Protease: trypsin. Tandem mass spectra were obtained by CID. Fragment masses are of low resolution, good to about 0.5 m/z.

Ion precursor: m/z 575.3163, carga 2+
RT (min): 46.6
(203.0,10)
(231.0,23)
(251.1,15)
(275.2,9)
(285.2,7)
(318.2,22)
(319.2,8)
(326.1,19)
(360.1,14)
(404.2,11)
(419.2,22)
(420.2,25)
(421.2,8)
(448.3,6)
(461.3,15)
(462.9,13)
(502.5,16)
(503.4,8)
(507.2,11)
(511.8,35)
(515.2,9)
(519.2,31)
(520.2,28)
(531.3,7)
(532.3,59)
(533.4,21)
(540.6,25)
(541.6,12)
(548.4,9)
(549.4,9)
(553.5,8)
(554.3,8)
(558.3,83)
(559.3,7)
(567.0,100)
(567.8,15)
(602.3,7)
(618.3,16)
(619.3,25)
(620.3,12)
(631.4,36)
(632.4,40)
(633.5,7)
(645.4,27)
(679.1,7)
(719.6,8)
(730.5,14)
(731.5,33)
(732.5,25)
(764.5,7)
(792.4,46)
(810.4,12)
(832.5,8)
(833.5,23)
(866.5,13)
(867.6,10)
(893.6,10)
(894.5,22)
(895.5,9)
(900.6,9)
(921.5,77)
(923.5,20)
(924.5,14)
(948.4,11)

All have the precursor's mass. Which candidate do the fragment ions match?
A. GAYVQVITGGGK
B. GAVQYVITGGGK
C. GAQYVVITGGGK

GAQYVVITGGGK, candidate C. Ion types: b and y; matched: 8 for A, 9 for B and 11 for C.

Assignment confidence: very high
Matched peaks: y4 = 318.2, y5 = 419.2, b4 = 420.2, b4 isotope = 421.2, y6-NH3 = 515.2, b5 = 519.2, y6 = 532.3, y6 isotope = 533.4, b6 = 618.3, y7 = 631.4, y8 = 730.5, b7 = 731.5, b8 = 832.5, y9 = 893.6